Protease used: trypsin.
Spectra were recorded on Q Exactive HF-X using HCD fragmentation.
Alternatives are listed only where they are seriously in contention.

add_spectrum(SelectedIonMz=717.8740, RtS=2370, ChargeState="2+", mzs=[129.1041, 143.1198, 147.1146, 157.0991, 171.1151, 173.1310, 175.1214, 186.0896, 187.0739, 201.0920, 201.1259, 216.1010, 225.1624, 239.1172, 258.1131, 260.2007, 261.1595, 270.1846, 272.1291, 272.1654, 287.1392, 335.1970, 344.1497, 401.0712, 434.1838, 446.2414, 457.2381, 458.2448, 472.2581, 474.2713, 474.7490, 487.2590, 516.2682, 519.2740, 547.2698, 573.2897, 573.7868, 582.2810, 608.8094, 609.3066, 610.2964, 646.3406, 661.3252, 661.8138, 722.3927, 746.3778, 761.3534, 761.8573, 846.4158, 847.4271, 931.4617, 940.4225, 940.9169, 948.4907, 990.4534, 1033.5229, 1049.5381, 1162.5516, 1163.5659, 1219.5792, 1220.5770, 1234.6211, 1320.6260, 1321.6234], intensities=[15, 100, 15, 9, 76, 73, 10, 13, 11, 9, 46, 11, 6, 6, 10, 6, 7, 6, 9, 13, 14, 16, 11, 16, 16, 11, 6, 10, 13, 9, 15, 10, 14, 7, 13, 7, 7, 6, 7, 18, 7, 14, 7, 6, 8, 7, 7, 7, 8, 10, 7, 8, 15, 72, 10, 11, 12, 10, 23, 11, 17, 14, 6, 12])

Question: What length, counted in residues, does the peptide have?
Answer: 13 residues in total.

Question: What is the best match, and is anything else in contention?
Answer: SIANTPELYNANK
Certainty: secure

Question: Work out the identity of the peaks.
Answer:
y1-H2O: 129.1041
y1: 147.1146
a2: 173.1310
b2: 201.1259
y2: 261.1595
b3: 272.1654
internal-ANT: 287.1392
y4: 446.2414
y8++: 474.7490
b5: 487.2590
y9-H2O++: 516.2682
y10-H2O++: 573.2897
y10-NH3++: 573.7868
y11-H2O++: 608.8094
y5: 609.3066
y6: 722.3927
y8-NH3: 931.4617
y8: 948.4907
y9: 1049.5381
y11: 1234.6211